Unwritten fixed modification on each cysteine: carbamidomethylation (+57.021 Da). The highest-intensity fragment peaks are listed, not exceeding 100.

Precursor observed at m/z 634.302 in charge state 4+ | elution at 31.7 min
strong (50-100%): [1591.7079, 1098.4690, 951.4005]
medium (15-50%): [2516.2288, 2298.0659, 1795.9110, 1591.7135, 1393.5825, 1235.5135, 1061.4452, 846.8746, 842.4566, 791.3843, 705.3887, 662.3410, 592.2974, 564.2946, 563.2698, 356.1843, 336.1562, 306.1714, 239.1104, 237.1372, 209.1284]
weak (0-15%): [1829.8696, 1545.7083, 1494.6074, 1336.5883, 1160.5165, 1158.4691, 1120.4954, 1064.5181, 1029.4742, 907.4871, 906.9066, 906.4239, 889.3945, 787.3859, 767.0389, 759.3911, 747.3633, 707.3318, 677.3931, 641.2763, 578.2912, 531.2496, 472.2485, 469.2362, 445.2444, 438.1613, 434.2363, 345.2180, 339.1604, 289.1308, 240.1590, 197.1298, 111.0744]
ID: HVHAFIHTPTGTHFCEVEQMR - 0.99
Mods: only the fixed ones
Calculated monoisotopic mass: 2533.1743 Da
Bond coverage: 13 of 20
From protein: Uricase (Uox, P25688)
Protein positions: 127-147
Protein's organism: Mus musculus
Order taken from the database: H1-V2, H3-F5, P9-T10, E18-R21
Annotation:
y_4	563.2698
y_5	662.3410
y_6	791.3843
y_7	951.4005
y_8	1098.4690
y_9	1235.5135
y_10	1336.5883
y_11	1393.5825
y_13	1591.7079
y_13^3+	531.2496
y_14^2+	846.8746
y_19	2298.0659
b_2	237.1372
b_5	592.2974
b_6	705.3887
b_7	842.4566
b_8^2+	472.2485
y_2-NH3	289.1308
y_15-H2O^2+	906.4239
y_15-NH3^2+	906.9066
b_3-H2O	356.1843
a_6	677.3931

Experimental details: The biological material was derived from Mus musculus. Digestion of the proteins employed trypsin. Spectra were acquired on TripleTOF 5600.